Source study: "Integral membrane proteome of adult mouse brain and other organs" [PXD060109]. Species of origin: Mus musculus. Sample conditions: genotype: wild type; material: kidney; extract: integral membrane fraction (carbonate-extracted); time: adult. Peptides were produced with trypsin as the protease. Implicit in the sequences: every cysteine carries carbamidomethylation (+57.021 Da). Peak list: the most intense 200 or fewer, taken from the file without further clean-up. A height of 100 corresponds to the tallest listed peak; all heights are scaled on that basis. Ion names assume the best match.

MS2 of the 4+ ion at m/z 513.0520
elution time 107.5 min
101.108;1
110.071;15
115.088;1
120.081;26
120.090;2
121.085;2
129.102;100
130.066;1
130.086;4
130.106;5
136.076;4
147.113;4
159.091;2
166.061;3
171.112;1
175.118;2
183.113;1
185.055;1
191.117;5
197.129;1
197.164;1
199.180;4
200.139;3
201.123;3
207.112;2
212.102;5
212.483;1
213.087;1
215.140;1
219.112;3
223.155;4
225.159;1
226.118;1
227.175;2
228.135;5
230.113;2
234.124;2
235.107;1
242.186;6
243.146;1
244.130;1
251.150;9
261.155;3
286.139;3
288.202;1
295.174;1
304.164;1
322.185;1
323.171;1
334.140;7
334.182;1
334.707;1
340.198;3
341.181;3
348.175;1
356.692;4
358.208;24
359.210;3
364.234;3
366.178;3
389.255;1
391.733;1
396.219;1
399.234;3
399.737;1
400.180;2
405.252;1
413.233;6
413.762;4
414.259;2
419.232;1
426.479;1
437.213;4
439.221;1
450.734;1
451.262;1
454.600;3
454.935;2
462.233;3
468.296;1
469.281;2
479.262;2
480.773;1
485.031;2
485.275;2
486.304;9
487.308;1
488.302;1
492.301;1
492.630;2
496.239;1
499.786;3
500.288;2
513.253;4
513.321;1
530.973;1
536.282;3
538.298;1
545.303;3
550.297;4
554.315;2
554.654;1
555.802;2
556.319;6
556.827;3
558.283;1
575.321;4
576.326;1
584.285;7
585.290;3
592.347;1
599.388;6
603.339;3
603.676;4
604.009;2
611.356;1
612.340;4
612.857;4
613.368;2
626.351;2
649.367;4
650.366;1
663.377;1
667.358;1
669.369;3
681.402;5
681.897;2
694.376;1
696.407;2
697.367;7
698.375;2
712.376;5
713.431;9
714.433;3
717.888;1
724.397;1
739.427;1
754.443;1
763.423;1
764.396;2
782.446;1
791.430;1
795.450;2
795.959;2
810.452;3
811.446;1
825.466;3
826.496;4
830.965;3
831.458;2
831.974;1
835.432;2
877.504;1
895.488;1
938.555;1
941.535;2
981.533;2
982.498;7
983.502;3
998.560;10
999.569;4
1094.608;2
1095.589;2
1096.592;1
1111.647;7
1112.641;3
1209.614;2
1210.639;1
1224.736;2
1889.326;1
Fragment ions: y1 +K = 147.113, y2 +N = 261.155, y3 +P = 358.208, y4 +K = 486.304, y5 +I = 599.388, y6 +N = 713.431, y7++ +I = 413.762, y8 +D = 941.535, y9 +G = 998.560, y9++ = 499.786, y10 +I = 1111.647, y10++ = 556.319, y11 +I = 1224.736, y12++ +H = 681.402, y12+++ = 454.600, y13+++ +I = 492.301, y14++ +D = 795.450, y15++ +A = 830.965, y15+++ = 554.315, y16+++ +F = 603.339, b2 +IK = 242.186, b3 +F = 389.255, b5 +AD = 575.321, b7 +IH = 825.466, b7++ = 413.233, b8 +I = 938.555, b11++ +IGD = 612.340, b14++ +INI = 782.446, y1-H2O = 129.102, y1-NH3 = 130.086, y2-H2O = 243.146, y2-NH3 = 244.130, y3-H2O = 340.198, y3-NH3 = 341.181, y4-NH3 = 469.281, y6-NH3 = 696.407, y7-NH3++ = 405.252, y9-NH3 = 981.533, y10-NH3 = 1094.608, y16-H2O++ = 895.488, b2-NH3 = 225.159, b5-NH3 = 558.283, int. IGD = 286.139, int. FAD = 334.140, int. IHI = 364.234, int. DIH = 366.178, int. GDIN = 400.180, int. ADIH = 437.213, int. KFAD = 462.233, int. DIHI = 479.262, imm K = 101.108, imm H = 110.071, imm F = 120.081, imm F iso1 = 121.085, y1-H2O iso1 = 130.106, y3 iso1 = 359.210, y12+++ iso1 = 454.935, y4 iso1 = 487.308, y9++ iso1 = 500.288, y15+++ iso1 = 554.654, b5 iso1 = 576.326, y16+++ iso1 = 603.676, y16+++ iso2 = 604.009, y6 iso1 = 714.433, y14++ iso1 = 795.959, y9 iso1 = 999.569
What it could be:
1. IKFADIHIIGDINIKPNK | 0.99
Mods: none
Elemental formula: C95H157N25O25
Calculated monoisotopic mass: 2048.1782 Da
Share of listed intensity explained: 61%
Backbone bonds with an ion: 16 of 17
Source protein: Solute carrier family 12 member 1 (Slc12a1, P55014)
Protein's organism: Mus musculus
Neutral mass: 2048.179 Da
Order not fixed by the main ion series: I1-K2